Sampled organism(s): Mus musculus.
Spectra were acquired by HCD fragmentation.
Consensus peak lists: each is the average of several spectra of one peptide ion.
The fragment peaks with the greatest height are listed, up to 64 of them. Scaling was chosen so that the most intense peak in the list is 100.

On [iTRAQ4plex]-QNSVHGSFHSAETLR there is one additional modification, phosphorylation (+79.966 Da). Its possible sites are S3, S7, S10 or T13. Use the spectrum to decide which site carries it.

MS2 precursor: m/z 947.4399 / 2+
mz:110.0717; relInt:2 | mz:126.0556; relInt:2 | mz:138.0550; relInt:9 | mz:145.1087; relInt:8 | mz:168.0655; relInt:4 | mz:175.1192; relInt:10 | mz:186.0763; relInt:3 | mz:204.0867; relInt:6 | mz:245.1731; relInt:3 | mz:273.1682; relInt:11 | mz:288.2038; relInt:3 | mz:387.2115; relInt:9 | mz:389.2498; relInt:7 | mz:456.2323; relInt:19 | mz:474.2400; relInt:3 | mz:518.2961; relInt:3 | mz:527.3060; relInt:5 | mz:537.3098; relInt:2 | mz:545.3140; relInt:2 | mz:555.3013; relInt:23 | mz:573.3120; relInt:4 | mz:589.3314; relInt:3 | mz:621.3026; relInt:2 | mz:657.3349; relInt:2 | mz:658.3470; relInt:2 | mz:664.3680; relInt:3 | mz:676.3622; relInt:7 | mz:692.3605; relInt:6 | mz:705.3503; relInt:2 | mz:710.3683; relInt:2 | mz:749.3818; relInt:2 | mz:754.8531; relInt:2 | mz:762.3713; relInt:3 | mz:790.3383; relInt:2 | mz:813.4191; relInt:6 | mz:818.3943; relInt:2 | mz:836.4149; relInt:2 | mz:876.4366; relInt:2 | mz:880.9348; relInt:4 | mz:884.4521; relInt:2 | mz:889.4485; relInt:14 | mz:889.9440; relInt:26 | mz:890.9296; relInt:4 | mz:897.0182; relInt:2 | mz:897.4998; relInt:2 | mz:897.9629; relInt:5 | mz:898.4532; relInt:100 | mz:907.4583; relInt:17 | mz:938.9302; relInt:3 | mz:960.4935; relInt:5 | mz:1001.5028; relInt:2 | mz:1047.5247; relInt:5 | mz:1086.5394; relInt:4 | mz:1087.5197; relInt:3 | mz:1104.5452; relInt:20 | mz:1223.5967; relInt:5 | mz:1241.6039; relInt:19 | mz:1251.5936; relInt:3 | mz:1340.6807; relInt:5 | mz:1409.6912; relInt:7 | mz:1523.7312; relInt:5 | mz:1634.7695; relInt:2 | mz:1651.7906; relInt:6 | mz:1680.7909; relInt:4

The site is S3, and the peptide is written [iTRAQ4plex]-QNS[Phospho]VHGSFHSAETLR. Looking at y10 at 1104.5452, y11 at 1241.6039 and y12 at 1340.6807, the match is with S3, not with S7. The observation of y6 at 676.3622, y10 at 1104.5452 and y11 at 1241.6039 is consistent with S3 and inconsistent with S10. The ions y3 at 389.2498, y10 at 1104.5452 and y11 at 1241.6039 fit S3 and not T13.

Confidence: 99%
Peak assignments:
110.0717,H immonium
145.1087,whole tag
175.1192,y1
245.1731,a1
273.1682,b1
288.2038,y2
387.2115,b2
389.2498,y3
456.2323,b3-H3PO4
518.2961,y4
555.3013,b4-H3PO4
589.3314,y5
621.3026,y11++
658.3470,y6-H2O
676.3622,y6
692.3605,b5-H3PO4
705.3503,y13-H3PO4++
749.3818,b6-H3PO4
754.8531,b13-H3PO4++
762.3713,y14-H3PO4++
790.3383,b5
813.4191,y7
836.4149,b7-H3PO4
898.4532,p-H3PO4++
938.9302,p-NH3++
960.4935,y8
1047.5247,y9
1086.5394,y10-H2O
1087.5197,y10-NH3
1104.5452,y10
1223.5967,y11-H2O
1241.6039,y11
1340.6807,y12
1409.6912,y13-H3PO4
1523.7312,y14-H3PO4